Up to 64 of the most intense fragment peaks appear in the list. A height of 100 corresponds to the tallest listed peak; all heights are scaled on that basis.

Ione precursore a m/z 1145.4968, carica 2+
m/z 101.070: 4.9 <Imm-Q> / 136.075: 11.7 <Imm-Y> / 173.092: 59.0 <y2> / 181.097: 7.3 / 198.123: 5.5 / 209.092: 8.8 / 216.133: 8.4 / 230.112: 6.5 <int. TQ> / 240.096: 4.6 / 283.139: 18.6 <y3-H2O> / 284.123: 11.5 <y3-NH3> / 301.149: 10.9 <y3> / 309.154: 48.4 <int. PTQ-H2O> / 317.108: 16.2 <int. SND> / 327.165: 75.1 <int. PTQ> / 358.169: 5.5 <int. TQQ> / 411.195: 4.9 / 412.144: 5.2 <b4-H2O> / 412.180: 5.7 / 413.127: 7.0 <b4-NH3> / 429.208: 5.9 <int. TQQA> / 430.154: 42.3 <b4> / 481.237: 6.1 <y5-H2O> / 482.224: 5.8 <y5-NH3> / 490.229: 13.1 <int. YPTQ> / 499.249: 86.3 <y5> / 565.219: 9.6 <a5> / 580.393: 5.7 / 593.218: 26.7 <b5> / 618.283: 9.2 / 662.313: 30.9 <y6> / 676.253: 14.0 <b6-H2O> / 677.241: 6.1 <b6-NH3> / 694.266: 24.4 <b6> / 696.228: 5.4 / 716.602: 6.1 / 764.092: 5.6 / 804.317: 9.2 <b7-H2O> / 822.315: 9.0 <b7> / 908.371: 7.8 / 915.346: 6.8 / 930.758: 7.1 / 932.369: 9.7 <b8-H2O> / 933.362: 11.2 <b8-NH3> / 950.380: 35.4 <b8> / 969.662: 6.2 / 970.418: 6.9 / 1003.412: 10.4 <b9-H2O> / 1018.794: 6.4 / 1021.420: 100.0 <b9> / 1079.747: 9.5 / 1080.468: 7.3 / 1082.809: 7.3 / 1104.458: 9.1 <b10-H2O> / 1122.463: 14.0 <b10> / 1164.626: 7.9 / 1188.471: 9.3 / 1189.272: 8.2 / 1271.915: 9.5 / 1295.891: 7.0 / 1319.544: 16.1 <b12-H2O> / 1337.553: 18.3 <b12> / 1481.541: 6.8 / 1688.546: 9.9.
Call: (ac)-ASNDYTQQATQSYGAYPTQPG
Conf.: 0.99
Formula: C98H140N26O38
Calculated mass: 2288.9822 Da
Matched intensity: 80%
Protein match: RNA-binding protein FUS (FUS, P35637)
Observed mass: 2288.979 Da
Stretches of unproven order: A1-D4, Q11-S12, Y13-A15, P17-T18, P20-G21

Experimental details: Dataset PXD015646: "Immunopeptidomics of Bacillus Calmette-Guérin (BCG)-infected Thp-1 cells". Experimental condition: organism: Homo sapiens infected with Mycobacterium bovis BCG; strain: THP-1; material: macrophage-like cells (PMA-differentiated); treatment: infection with BCG-GFP; extract: HLA class I-bound peptides (W6/32 immunoprecipitation); fraction: pooled odd HPLC fractions. No enzymatic digestion preceded the measurement of these peptides. Mass spectrometer used: Orbitrap Fusion Lumos.